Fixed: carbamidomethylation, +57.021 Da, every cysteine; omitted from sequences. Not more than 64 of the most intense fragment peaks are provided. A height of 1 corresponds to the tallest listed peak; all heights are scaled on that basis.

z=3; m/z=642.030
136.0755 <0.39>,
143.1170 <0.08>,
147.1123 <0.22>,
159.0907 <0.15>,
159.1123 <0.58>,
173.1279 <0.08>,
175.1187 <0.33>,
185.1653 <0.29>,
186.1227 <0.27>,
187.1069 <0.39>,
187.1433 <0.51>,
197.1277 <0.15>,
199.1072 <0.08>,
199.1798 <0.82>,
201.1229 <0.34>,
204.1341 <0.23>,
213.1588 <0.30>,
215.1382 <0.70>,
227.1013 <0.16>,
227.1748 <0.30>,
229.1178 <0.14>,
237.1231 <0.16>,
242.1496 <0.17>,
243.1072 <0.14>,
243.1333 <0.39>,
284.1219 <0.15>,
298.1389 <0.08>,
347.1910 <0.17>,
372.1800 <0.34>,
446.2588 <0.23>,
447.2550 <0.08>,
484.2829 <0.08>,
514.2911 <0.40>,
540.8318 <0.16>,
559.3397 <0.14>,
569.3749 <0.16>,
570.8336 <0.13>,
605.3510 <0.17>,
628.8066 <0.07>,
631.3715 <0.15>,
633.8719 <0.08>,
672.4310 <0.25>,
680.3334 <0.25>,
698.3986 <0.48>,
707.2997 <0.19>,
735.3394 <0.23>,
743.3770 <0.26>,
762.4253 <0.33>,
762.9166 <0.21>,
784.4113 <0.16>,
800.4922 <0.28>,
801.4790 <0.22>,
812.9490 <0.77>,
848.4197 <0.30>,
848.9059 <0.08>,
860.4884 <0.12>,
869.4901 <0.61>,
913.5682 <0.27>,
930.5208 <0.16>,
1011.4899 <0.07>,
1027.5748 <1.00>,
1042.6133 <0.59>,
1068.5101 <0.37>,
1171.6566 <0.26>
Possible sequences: {"LLNQDSLLPEGLAIKDGK": 0.99}
PTMs: none; Chemical formula: C85H146N22O28; Theoretical neutral mass: 1923.0677 Da; Matched intensity: 28%; Cleavages seen: 9 of 17; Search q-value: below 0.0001
Peak identities: y1 at 147.11; y2 at 204.13; y4 at 447.26; y6 at 631.37; y8 at 801.48; y9 at 930.52; y10 at 1027.57; y10++ at 514.29; y11++ at 570.83; b2 at 227.17; b7 at 784.41; y2-H2O at 186.12; y2-NH3 at 187.11; a2 at 199.18; GLA internal at 242.15; PEG internal at 284.12
Likely co-fragmented peptide: IEELQLIVAEK, charge 2, m/z 642.88; its peaks: b2 at 243.13; y3 at 347.19; y4 at 446.26; y5 at 559.34; y6 at 672.43; y8 at 913.57; y9 at 1042.61; y10 at 1171.66

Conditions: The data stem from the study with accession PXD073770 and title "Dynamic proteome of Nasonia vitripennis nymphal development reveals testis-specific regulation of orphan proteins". The sample was taken from Nasonia vitripennis. Protease: trypsin. Instrument used: Q Exactive HF.